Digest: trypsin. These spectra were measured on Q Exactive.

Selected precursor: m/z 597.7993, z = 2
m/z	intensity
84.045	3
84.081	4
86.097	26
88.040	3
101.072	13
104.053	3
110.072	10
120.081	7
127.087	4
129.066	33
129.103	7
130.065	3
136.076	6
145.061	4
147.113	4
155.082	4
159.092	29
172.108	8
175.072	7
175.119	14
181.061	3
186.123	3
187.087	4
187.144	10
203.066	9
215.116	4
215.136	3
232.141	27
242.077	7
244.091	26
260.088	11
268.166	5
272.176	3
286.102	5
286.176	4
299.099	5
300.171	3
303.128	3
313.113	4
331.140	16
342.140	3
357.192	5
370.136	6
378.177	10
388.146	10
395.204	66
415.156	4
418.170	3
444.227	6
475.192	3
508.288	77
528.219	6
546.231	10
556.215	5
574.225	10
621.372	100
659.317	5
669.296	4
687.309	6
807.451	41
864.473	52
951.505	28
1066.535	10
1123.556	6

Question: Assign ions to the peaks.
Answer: y1 +R 175.119, y2 +G 232.141, y3 +Y 395.204, y4 +I 508.288, y5 +L 621.372, y6 +W 807.451, y7 +G 864.473, y8 +S 951.505, y9 +D 1066.535, y10 +G 1123.556, b2 +AG 129.066, b3 +D 244.091, b5 +SG 388.146, b6 +W 574.225, b7 +L 687.309, y2-NH3 215.116, y3-NH3 378.177, b4-H2O 313.113, b5-H2O 370.136, b6-H2O 556.215, b7-H2O 669.296, a2 101.072, a6 546.231, a7 659.317, internal-SG 145.061, internal-DS-CO 175.072, internal-DS 203.066, internal-GDS-H2O 242.077, internal-GDS 260.088, internal-WL-CO 272.176, internal-WL 300.171, internal-SGW 331.140, internal-GWL 357.192, internal-SGWL 444.227, Imm-L/I 86.097, Imm-D 88.040, Imm-Y 136.076, Imm-W 159.092

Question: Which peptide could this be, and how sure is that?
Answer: AGDSGWLIYGR
Match confidence: 99%